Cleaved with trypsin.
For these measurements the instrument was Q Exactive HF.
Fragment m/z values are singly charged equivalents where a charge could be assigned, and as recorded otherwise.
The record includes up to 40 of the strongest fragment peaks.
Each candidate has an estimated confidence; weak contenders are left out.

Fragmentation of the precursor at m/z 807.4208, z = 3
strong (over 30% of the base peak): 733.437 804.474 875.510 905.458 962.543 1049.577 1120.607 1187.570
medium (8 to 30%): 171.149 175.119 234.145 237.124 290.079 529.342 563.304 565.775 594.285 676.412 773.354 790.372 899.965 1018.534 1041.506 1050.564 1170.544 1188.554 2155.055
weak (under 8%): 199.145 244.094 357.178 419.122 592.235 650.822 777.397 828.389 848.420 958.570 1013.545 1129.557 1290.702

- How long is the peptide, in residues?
  25 residues in total.

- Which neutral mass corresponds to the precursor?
  2419.241 Da, where the mass equals 3 times (m/z − 1.00728).

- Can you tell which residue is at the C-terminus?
  Arginine, i.e. R.

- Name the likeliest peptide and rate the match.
  VVSENNFPTAAGLASSAAGFAALVR (prob. 99%)

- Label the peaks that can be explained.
  171.149 = a2, 175.119 = y1, 199.145 = b2, 244.094 = EN internal, 529.342 = y5, 676.412 = y6, 733.437 = y7, 773.354 = b7-NH3, 790.372 = b7, 804.474 = y8, 875.510 = y9, 962.543 = y10, 1041.506 = b10-H2O, 1049.577 = y11, 1120.607 = y12, 1170.544 = b12-NH3, 1187.570 = b12

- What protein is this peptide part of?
  Diphosphomevalonate decarboxylase (BJF96_g3109, A0AA44WMP4), residues 110 to 134 (not unique: other genes encoding it, 1).